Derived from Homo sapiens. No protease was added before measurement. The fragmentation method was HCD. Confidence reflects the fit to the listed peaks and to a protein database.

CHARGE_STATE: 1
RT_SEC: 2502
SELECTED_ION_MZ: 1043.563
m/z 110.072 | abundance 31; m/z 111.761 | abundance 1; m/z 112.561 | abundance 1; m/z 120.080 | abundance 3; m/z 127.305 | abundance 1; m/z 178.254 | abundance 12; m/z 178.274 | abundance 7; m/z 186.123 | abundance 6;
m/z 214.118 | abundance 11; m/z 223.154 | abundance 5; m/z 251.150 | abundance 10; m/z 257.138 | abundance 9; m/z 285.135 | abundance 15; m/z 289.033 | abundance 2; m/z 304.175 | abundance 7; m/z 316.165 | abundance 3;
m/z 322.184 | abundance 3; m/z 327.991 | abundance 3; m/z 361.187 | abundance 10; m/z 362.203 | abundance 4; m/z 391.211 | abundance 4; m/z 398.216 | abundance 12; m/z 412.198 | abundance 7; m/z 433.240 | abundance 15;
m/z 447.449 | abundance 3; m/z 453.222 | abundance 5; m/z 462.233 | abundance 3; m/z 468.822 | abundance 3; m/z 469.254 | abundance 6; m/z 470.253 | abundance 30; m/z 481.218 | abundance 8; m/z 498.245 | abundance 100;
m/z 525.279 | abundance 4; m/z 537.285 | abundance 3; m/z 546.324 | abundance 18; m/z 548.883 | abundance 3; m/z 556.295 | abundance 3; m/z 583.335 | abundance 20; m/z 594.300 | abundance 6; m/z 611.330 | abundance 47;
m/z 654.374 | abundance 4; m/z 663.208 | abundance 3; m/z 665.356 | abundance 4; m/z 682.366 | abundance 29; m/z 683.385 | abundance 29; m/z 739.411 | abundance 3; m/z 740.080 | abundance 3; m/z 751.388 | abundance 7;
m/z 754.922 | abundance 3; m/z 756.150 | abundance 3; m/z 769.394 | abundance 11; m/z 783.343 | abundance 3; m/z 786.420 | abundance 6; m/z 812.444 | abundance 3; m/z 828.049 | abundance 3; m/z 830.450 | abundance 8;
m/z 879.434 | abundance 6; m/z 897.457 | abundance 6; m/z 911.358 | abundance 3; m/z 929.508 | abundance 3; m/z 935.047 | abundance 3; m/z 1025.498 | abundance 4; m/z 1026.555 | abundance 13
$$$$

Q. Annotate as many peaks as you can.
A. 362.203 y3 +SQK | 433.240 y4 +A | 546.324 y5 +I | 683.385 y6 +H | 830.450 y7 +F | 214.118 b2 +NV | 361.187 b3 +F | 498.245 b4 +H | 611.330 b5 +I | 682.366 b6 +A | 769.394 b7 +S | 897.457 b8 +Q | 812.444 y7-18 | 481.218 b4-17 | 594.300 b5-17 | 751.388 b7-18 | 186.123 a2 | 470.253 a4 | 583.335 a5 | 654.374 a6 | 223.154 internal HI-28 | 251.150 internal HI | 257.138 internal FH-28 | 285.135 internal FH | 398.216 internal FHI | 469.254 internal FHIA | 110.072 imm(H) | 120.080 imm(F)

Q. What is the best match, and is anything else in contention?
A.
1) NVFHIASQK [0.99]

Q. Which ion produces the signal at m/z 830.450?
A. Assignment for m/z 830.450: y7, i.e. the last 7 residues (FHIASQK), charge 1+.

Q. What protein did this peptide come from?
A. Ribosomal biogenesis factor (RBIS, Q8N0T1), residues 13 to 21.

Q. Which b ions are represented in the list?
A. b2, b3, b4, b5, b6, b7 and b8.